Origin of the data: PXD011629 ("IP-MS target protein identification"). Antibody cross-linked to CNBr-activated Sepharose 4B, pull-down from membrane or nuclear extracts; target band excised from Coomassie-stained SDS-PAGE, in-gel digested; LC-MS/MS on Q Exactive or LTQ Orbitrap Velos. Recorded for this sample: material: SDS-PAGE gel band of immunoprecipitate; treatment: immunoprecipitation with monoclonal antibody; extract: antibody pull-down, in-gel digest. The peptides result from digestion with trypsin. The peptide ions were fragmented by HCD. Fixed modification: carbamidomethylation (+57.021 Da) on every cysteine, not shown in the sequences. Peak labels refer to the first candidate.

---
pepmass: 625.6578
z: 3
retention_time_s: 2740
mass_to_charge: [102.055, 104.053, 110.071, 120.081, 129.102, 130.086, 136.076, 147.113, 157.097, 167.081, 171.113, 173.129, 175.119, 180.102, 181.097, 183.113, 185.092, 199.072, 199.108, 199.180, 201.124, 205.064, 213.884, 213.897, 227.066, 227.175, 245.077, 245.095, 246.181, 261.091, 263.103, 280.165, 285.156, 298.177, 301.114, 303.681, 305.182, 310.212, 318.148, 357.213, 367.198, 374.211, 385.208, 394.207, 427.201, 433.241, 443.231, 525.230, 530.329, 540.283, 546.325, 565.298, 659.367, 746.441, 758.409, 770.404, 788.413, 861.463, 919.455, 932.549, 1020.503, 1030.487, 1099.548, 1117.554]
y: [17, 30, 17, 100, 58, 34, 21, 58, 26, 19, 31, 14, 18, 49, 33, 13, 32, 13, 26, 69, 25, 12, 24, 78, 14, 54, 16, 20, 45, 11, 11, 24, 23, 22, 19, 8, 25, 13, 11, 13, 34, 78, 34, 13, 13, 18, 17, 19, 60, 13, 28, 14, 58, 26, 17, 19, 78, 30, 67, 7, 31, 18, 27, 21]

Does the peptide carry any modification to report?
Yes, the peptide has oxidation on M3.

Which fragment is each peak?
102.055 (immonium E), 104.053 (immonium M), 129.102 (y1-H2O+), 130.086 (y1-NH3+), 147.113 (y1+), 157.097 (internal-PS-CO), 167.081 (internal-PS-H2O), 171.113 (internal-PT-CO), 173.129 (internal-SL-CO), 181.097 (internal-PT-H2O), 183.113 (internal-SL-H2O), 185.092 (internal-PS), 199.108 (internal-PT), 199.180 (a2+), 201.124 (internal-SL), 227.175 (b2+), 245.095 (internal-M(ox)P), 246.181 (y2+), 261.091 (internal-ME), 280.165 (internal-PSL-H2O), 285.156 (internal-GNI), 298.177 (internal-PSL), 301.114 (internal-EGN), 310.212 (b3-CH4SO+), 374.211 (b3+), 385.208 (internal-PSLS), 530.329 (y5+), 540.283 (b5-H2O+), 659.367 (y6+), 758.409 (b7+), 770.404 (y7-H2O+), 788.413 (y7+), 919.455 (y8+), 1020.503 (y9+), 1099.548 (y10-H2O+), 1117.554 (y10+)

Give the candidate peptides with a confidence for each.
ILM(ox)PSLSPTMEEGNIVK
Probability: 0.99
Competing matches: none in contention

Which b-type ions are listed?
b2, b3 and b7.

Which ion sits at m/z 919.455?
The ion y8+ gives the peak at m/z 919.455; it corresponds to the last 8 residues (MEEGNIVK), charge 1+.

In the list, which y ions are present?
y1, y2, y5, y6, y7, y8, y9 and y10.

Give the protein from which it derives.
Pyruvate dehydrogenase protein X component, mitochondrial (PDHX, O00330, Homo sapiens), residues 59 to 75.